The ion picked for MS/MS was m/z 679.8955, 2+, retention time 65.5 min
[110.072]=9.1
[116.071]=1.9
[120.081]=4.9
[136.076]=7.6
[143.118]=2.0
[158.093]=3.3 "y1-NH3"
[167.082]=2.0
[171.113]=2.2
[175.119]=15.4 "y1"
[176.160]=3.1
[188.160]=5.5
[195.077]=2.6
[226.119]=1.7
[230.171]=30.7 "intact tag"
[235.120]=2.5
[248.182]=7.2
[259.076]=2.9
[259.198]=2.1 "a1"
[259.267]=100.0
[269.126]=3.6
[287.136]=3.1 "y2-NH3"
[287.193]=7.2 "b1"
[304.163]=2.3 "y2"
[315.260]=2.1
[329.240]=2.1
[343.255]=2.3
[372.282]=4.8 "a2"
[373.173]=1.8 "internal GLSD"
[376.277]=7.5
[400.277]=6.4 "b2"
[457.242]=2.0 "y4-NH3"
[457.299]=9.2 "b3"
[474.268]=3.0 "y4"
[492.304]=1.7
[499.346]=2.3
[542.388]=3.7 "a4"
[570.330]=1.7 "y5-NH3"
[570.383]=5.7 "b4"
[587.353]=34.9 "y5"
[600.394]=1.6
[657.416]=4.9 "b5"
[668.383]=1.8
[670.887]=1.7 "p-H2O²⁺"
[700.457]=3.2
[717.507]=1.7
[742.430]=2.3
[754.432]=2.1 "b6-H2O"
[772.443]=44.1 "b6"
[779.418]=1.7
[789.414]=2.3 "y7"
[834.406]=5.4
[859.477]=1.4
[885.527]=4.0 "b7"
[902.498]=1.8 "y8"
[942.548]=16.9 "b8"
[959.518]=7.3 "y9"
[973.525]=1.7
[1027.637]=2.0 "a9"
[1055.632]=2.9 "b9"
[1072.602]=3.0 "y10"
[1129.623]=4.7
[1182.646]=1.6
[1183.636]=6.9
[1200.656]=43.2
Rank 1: [TMT6plex]-GLGLSDIGLER
Match confidence: almost certain, 99%
Modified residues: a TMT 6/10/11-plex tag on the N-terminus | Chemical formula: C56[13C]4H104N15[15N]O19 | Precursor mass error: -0.3 ppm | Intensity explained: 48% | Cleavages seen: 10 of 10 | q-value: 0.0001 | Source protein: Uncharacterized ABC transporter ATP-binding protein YfmM (yfmM, O34512) | Protein's organism: Bacillus subtilis | Precursor neutral mass: 1357.776 Da

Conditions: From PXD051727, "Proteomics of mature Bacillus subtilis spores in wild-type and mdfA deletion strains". Source species: Bacillus subtilis PY79. Proteins were subjected to digestion with trypsin. For these measurements the instrument was Orbitrap Fusion.